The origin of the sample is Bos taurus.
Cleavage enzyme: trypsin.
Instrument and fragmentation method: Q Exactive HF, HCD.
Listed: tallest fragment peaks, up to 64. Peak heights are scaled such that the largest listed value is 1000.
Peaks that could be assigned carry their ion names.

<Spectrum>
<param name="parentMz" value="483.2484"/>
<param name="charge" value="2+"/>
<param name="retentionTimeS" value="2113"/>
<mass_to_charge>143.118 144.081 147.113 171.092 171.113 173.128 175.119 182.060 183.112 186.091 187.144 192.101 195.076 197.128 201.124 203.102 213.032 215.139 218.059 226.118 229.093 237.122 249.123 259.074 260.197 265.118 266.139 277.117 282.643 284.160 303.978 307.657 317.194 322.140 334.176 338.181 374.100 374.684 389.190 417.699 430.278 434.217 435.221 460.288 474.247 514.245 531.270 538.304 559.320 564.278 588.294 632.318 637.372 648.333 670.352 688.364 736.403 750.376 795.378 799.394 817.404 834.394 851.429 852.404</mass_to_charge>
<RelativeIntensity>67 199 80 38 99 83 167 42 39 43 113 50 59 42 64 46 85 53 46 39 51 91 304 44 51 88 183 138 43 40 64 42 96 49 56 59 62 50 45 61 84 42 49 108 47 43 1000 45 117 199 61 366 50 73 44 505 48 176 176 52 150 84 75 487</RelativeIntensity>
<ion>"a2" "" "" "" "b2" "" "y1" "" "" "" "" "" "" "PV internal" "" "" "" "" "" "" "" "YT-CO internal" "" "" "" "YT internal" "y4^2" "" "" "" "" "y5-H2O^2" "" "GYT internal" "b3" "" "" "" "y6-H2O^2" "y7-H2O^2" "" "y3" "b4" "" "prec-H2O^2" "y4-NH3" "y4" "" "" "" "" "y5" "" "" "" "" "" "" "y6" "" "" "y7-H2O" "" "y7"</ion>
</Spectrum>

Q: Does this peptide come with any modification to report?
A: Yes (carbamidomethylation on C7).

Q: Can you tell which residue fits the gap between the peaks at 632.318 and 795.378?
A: The gap amounts to 163.060; the matching residue is tyrosine (Y) at residue mass 163.063.

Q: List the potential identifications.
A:
  LGYTPVC(+57.02)R (0.99)

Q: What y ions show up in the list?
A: y1, y3, y4, y5, y6 and y7.

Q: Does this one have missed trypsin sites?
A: No, none.

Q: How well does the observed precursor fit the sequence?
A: Theoretical m/z 483.2473; mass error +2.3 ppm.

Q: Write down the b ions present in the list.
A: b2, b3 and b4.